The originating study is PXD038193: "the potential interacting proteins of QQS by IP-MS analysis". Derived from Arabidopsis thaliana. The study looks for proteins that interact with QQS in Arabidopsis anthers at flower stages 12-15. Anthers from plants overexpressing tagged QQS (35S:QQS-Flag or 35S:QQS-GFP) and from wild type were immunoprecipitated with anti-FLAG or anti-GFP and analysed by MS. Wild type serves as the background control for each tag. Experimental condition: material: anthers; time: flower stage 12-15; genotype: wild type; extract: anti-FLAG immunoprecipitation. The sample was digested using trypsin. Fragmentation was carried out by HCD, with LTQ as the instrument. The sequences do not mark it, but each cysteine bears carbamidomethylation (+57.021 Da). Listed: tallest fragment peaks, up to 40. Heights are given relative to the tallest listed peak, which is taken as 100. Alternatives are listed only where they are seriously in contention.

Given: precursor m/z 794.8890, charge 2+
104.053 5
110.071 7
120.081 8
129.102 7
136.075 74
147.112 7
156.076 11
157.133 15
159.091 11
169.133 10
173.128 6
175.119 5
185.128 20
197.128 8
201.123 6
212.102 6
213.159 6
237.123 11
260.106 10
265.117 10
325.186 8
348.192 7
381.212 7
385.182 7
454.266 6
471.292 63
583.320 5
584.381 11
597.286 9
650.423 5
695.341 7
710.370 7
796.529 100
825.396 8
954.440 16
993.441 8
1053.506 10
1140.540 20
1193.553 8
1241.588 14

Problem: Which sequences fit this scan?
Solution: LAYTSVEDLSESFK
Reliability: confident, 99%
Lower-ranked matches: nothing close

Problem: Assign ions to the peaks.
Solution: immonium F = 120.081 | y1-H2O+ = 129.102 | immonium Y = 136.075 | y1+ = 147.112 | a2+ = 157.133 | b2+ = 185.128 | b3+ = 348.192 | y3+ = 381.212 | y5+ = 597.286 | y6+ = 710.370 | y7+ = 825.396 | y8+ = 954.440 | y9+ = 1053.506 | y10+ = 1140.540 | y11+ = 1241.588

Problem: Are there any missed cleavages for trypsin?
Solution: None were missed.

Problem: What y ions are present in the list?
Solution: y1, y3, y5, y6, y7, y8, y9, y10 and y11.